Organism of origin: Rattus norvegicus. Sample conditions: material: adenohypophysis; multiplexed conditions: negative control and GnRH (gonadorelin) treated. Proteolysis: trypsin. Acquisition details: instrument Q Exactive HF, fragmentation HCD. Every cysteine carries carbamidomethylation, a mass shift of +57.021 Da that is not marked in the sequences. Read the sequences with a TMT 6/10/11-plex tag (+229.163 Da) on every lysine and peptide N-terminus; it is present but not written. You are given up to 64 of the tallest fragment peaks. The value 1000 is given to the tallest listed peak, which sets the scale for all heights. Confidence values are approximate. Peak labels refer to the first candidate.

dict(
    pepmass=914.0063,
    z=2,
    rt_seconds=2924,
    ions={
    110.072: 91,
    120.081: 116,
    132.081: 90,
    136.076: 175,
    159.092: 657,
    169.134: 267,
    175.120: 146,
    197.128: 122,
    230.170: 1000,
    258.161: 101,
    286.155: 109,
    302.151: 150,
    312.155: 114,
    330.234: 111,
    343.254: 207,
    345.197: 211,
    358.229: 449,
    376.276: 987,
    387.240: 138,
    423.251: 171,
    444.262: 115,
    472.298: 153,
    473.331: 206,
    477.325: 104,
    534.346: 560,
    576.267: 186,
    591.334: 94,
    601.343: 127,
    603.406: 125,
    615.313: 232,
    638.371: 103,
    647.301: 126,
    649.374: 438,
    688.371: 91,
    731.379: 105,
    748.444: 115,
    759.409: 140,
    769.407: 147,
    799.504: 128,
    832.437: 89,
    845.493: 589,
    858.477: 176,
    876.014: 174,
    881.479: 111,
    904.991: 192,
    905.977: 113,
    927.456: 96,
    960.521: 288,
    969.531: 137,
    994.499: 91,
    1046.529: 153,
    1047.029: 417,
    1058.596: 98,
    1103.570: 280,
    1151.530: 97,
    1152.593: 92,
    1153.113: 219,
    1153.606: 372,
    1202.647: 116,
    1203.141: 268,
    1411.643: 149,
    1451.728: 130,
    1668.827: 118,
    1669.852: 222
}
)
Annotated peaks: 376.276 = y1 +K | 638.371 = y3 +FD | 769.407 = y4 +M | 969.531 = y6 +TV | 343.254 = b1 +L | 472.298 = b2 +E | 601.343 = b3 +E | 688.371 = b4 +S | 759.409 = b5 +A | 858.477 = b6 +V | 1058.596 = b8 +TV | 1451.728 = b11 +MFD | 904.991 = parent-H2O 2+ | 120.081 = immonium F | 230.170 = cleaved tag
Possible sequences: {"LEESAVTVMFDK": "99%"}
Calculated mass: 1825.9901 Da | Explained intensity: 28% | Bond coverage: 9 of 11 | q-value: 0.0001 | Organism: Rattus norvegicus | Residues the ladder does not order: T7-V8, F10-D11
Apparently also in the isolation window: QPCPSQYSAIKEEDLVVWVDPVDGTK, charge 4, m/z 912.74; its peaks: 477.325 = y2 | 534.346 = y3 | 615.313 = b3 | 649.374 = y4 | 748.444 = y5 | 845.493 = y6 | 927.456 = b6 | 960.521 = y7